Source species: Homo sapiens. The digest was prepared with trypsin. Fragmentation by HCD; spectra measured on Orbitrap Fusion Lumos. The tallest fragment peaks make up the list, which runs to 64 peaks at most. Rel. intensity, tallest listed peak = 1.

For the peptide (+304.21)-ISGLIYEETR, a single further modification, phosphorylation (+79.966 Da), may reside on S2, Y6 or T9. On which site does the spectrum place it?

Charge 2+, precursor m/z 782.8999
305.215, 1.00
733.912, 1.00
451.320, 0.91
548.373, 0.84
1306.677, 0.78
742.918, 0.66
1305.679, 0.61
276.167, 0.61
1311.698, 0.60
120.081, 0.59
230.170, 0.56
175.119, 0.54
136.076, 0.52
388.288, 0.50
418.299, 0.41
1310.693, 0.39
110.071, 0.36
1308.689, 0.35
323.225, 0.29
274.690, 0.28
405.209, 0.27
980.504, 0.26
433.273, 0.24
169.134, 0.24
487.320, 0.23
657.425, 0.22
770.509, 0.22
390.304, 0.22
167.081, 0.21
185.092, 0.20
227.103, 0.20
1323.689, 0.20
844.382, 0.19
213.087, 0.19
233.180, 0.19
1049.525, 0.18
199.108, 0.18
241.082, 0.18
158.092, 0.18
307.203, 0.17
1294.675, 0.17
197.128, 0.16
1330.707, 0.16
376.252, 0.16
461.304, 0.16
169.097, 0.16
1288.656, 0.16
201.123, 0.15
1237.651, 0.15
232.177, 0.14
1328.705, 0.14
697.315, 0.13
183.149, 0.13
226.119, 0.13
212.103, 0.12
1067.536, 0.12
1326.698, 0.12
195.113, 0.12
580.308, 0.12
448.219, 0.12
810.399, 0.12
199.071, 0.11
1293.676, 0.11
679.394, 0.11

The observation of y5 at 697.315, y6 at 810.399 and y8 at 980.504 is consistent with S2 and inconsistent with Y6. Placement on S2 fits y2 at 276.167, y3 at 405.209 and y8 at 980.504; placement on T9 does not. The modification is assigned to S2: (+304.21)-IS(+79.97)GLIYEETR.

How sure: 0.99
Ion assignments:
y1 175.119
y2 276.167
y3 405.209
y5 697.315
y6 810.399
y8 980.504
b1 418.299
y1-17 158.092
y9-98 1049.525
b2-98 487.320
b4-98 657.425
b5-98 770.509
a1 390.304
parent-98(2+) 733.912
Imm-Y 136.076
whole tag 305.215